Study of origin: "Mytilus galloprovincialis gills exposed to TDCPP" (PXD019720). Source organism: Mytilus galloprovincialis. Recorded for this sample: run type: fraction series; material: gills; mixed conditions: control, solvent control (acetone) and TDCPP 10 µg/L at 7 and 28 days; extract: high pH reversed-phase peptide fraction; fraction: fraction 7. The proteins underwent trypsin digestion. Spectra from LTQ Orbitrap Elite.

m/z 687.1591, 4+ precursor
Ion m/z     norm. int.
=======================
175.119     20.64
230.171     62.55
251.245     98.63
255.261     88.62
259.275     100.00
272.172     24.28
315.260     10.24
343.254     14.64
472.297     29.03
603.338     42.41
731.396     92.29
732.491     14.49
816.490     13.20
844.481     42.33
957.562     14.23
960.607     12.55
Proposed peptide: [TMT6plex]-LEMQIINLK[TMT6plex]EDLDLSK[TMT6plex]R (confidence 0.99)
Mods: a TMT 6/10/11-plex tag on the N-terminus, a TMT 6/10/11-plex tag on K9 and a TMT 6/10/11-plex tag on K16; Precursor mass error: -0.2 ppm; Intensity explained: 54%; From protein: Rootletin (MGAL_10B030738, A0A8B6DTX0); Residues: 605-621; Measured neutral mass: 2744.607 Da
Fragment assignments: y1 (175.119), whole tag (230.171), a1 (315.260), b1 (343.254), b2 (472.297), b3 (603.338), b4 (731.396), y4 (732.491), a5 (816.490), b5 (844.481), b6 (957.562), y6 (960.607)